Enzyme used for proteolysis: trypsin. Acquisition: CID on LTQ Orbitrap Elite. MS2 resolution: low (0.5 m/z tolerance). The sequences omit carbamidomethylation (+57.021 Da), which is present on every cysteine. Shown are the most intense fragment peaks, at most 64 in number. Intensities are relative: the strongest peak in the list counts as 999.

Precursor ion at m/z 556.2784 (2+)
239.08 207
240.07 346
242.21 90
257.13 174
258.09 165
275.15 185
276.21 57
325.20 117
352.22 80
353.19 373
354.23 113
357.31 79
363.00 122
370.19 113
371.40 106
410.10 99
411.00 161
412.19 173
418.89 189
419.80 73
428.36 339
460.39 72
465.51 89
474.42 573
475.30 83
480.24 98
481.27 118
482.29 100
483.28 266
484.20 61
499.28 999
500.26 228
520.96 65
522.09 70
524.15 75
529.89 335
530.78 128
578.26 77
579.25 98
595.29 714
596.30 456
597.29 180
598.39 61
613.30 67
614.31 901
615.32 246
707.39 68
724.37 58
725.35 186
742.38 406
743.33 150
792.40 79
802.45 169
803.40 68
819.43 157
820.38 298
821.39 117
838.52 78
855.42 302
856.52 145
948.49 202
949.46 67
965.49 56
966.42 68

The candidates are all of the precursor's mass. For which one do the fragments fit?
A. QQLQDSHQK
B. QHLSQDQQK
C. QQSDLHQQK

A fits best. How many b and y ions does each candidate match? 14 for A, 4 for B and 7 for C.

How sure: very strong
Annotated peaks:
275.15  y2 +QK
412.19  y3 +H
499.28  y4 +S
614.31  y5 +D
742.38  y6 +Q
855.42  y7 +L
428.36  y7^2+
257.13  b2 +QQ
370.19  b3 +L
613.30  b5 +QD
724.37  y6-H2O
725.35  y6-NH3
838.52  y7-NH3
966.42  y8-NH3
239.08  b2-H2O
240.07  b2-NH3
352.22  b3-H2O
353.19  b3-NH3
480.24  b4-H2O
595.29  b5-H2O
819.43  b7-H2O
820.38  b7-NH3
948.49  b8-NH3
481.27  b4-NH3 or y4-H2O
483.28  b8^2+ or y8-H2O^2+
354.23  b3-NH3 iso1
500.26  y4 iso1
615.32  y5 iso1
743.33  y6 iso1
821.39  b7-NH3 iso1
856.52  y7 iso1
949.46  b8-NH3 iso1